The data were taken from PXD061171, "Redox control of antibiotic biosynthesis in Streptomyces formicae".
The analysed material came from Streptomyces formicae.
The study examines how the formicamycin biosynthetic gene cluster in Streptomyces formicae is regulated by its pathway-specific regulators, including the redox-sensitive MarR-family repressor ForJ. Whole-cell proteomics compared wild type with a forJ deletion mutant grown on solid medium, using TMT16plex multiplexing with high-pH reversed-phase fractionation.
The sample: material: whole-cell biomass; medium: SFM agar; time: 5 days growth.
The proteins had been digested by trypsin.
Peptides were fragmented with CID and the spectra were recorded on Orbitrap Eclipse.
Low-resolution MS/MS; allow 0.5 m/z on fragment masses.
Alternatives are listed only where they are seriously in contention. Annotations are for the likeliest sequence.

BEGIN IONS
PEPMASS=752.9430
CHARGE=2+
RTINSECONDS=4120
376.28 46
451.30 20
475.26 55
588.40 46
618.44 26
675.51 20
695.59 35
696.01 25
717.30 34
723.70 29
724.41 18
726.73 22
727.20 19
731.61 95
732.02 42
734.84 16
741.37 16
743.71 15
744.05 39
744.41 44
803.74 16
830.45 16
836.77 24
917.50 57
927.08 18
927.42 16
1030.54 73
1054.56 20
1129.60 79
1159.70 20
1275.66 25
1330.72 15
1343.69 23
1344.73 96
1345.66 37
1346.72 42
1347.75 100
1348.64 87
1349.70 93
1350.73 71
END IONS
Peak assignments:
y7 717.30
y8 +L 830.45
y9 +S 917.50
y10 +I 1030.54
y11 +V 1129.60
b1 +(tmtpro)-A 376.28
b2 +V 475.26
b3 +I 588.40
b4 +S 675.51
b9 1159.70
b11 +GN 1330.72
precursor-H2O(2+) 744.05
Interpretation: (tmtpro)-AVISLGSNLGNR
Assignment confidence: 0.99
Modified residues: a TMTpro tag on the N-terminus
Precursor mass error: +1.4 ppm
Share of listed intensity explained: 31%
Bonds covered: 7 of 11
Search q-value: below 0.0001
Protein's organism: Streptomyces formicae
Stretches of unproven order: G6-L9, G10-N11